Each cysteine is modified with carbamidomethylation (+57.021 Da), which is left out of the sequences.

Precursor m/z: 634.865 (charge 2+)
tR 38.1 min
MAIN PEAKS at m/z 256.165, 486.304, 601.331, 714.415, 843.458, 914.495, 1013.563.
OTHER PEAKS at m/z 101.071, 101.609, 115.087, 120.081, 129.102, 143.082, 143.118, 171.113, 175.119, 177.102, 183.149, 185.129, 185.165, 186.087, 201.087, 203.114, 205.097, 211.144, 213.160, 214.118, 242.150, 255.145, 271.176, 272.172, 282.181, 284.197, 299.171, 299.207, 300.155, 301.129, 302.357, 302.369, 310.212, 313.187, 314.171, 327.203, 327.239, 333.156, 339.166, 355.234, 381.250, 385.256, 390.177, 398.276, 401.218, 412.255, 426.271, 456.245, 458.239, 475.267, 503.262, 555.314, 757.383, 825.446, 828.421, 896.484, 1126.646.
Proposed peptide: AALVAELDTLPR
Certainty: almost certain
PTMs: none
Intensity explained: 80%
Bonds covered: 10 of 11
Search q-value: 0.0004
Observed mass: 1267.715 Da
Stretches of unproven order: none
Assigned peaks: {"175.119": "y1", "272.172": "y2", "385.256": "y3", "486.304": "y4", "601.331": "y5", "714.415": "y6", "843.458": "y7", "914.495": "y8", "1013.563": "y9", "1126.646": "y10", "143.082": "b2", "256.165": "b3", "355.234": "b4", "426.271": "b5", "555.314": "b6", "255.145": "y2-NH3", "825.446": "y7-H2O", "896.484": "y8-H2O", "115.087": "a2", "327.239": "a4", "398.276": "a5", "143.118": "int VA-CO", "171.113": "int VA", "183.149": "int LP-CO", "185.129": "int AL", "185.165": "int LV-CO", "201.087": "int AE", "211.144": "int LP", "213.160": "int LV", "284.197": "int ALV", "300.155": "int VAE", "314.171": "int AEL"}

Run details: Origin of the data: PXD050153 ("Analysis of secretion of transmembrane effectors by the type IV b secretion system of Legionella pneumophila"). Material from Legionella pneumophila was analysed. The proteins underwent trypsin digestion. Instrument: Q Exactive; fragmentation: HCD.